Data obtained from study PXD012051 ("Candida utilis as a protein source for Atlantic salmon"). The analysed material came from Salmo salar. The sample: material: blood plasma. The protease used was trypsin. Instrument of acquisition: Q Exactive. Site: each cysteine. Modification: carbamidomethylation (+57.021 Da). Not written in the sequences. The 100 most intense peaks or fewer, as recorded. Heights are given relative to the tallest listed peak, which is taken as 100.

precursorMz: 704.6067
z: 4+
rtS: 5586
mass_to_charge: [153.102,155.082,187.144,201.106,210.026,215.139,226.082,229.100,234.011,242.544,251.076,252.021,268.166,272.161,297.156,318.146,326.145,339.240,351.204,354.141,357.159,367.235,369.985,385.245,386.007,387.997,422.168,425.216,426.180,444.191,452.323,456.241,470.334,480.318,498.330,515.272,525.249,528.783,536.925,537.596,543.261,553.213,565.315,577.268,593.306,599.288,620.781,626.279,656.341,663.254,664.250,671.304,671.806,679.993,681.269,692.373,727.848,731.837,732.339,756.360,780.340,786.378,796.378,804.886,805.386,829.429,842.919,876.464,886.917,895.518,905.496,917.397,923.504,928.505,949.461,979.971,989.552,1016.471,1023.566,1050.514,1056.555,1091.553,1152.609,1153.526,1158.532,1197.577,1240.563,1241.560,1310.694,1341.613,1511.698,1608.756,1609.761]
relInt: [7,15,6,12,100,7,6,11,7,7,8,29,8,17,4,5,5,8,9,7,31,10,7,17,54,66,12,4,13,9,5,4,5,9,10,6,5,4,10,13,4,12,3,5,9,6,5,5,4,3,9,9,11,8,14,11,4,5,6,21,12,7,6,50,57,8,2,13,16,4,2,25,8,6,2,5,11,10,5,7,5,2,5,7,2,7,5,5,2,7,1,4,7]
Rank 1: IGTLLTMQSVYPGITSHVHVQMCDK (very high)
Modifications: only the fixed ones; Elemental formula: C122H199N33O37S3; Explained intensity: 40%; Cleavages seen: 15 of 24; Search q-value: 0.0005; Precursor neutral mass: 2814.398 Da; Stretches of unproven order: I1-T3, T6-Y11, C23-K25
Marked peaks: b2-H2O (153.102); int PGI (268.166); b3 (272.161); int YPG (318.146); int TSH (326.145); b4-H2O (367.235); b4 (385.245); y3 (422.168); int TSHV (425.216); a5 (470.334); b5-H2O (480.318); b5 (498.330); y14^3 (536.925); y4 (553.213); y9^2 (577.268); int PGITSH (593.306); y10^2 (620.781); y5-H2O (663.254); y5-NH3 (664.250); y11^2 (671.304); y11^2 isotope (671.806); y5 (681.269); y12^2 (727.848); y13^2 (756.360); y6 (780.340); y14-NH3^2 (796.378); y14^2 (804.886); y14^2 isotope (805.386); y7 (917.397); y8 (1016.471); y9 (1153.526); y10 (1240.563); y10 isotope (1241.560); y11 (1341.613); y13 (1511.698); y14 (1608.756); y14 isotope (1609.761)